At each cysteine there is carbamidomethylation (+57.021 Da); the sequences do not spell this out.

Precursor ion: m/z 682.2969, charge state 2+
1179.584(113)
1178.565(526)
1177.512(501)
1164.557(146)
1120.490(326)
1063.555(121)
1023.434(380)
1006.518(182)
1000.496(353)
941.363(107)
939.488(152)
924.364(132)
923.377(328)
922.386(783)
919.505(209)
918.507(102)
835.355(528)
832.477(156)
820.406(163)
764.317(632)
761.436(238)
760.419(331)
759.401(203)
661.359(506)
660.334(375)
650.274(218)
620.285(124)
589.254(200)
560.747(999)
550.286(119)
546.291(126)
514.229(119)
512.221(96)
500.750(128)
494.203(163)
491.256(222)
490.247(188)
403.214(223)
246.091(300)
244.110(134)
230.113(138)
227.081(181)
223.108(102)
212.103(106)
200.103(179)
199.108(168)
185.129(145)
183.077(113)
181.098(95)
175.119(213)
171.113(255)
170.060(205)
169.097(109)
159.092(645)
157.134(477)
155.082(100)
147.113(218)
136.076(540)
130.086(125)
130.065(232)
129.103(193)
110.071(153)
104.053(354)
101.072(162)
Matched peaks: {"y1": 175.12, "y3": 403.21, "y4": 490.25, "y5": 650.27, "y6": 764.32, "y7": 835.36, "y8": 922.39, "y9": 1023.43, "y9^2+": 512.22, "y10": 1120.49, "y10^2+": 560.75, "y11": 1177.51, "y11^2+": 589.25, "b2": 244.11, "imm M": 104.05, "imm W": 159.09}
Top candidate: WGPTSANCSPMR - high, 99%
Mods: only the fixed ones
Formula: C56H86N18O18S2
Share of listed intensity explained: 40%
Cleavages seen: 10 of 11
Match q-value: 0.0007
Neutral mass: 1362.579 Da
Order taken from the database: P10-M11

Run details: The sample analysed here came from Methylocystis hydrogenophila. Recorded for this sample: strain: SC2; material: cells. Digestion protease: trypsin. The mass spectrometer used for acquisition was Q Exactive.